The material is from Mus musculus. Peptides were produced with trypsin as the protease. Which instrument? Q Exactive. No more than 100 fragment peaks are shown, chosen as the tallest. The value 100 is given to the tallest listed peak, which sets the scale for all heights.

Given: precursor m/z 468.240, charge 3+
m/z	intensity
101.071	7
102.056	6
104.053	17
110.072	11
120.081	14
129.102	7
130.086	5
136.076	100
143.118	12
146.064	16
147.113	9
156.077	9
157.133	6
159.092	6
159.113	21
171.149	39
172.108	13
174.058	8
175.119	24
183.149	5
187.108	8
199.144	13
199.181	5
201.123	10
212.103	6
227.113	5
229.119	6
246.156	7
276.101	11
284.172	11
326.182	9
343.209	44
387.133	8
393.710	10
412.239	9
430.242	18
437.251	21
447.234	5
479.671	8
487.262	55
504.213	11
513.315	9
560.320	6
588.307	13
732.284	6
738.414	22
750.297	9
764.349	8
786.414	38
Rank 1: VEM[+15.9949]QLPELYHK
Estimated confidence: 99%
Monoisotopic mass: 1401.6962 Da
Intensity explained: 36%
Backbone bonds with an ion: 7 of 10
Protein's organism: Mus musculus
Precursor neutral mass: 1401.698 Da
Assignments:
136.076 → immonium Y
786.414 → y6
104.053 → immonium M
110.072 → immonium H
284.172 → y2
504.213 → b4
201.123 → a2
393.710 → y6^2
147.113 → y1
101.071 → immonium Q
129.102 → y1-H2O
102.056 → immonium E
229.119 → b2
560.320 → y4
130.086 → y1-NH3
447.234 → y3